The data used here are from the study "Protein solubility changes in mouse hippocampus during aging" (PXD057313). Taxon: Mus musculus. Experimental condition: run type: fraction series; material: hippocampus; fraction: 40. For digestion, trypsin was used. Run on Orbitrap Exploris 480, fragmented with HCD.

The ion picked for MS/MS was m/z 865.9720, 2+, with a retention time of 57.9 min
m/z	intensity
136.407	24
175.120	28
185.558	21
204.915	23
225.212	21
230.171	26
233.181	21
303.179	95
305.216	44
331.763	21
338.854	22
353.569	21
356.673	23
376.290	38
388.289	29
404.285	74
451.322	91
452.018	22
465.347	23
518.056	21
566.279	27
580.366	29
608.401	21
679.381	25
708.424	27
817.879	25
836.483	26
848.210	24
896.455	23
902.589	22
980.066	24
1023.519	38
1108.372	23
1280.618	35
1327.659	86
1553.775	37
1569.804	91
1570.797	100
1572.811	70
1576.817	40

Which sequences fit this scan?
[+304.2071]-VGMSSEQQEK[+304.2071], 0.99

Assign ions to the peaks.
y1 (451.322); y2 (580.366); y3 (708.424); y4 (836.483); y9 (1327.659); b1 (404.285); b4 (679.381); b7 (1023.519); b9 (1280.618); a1 (376.290); tag ion (305.216)

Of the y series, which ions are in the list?
y1, y2, y3, y4 and y9.

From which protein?
Ankyrin-3 (Ank3, G5E8K5), residues 1719 to 1728.

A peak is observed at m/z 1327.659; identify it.
Ion y9 is the peak at m/z 1327.659: the last 9 residues (GMSSEQQEK), charge 1+.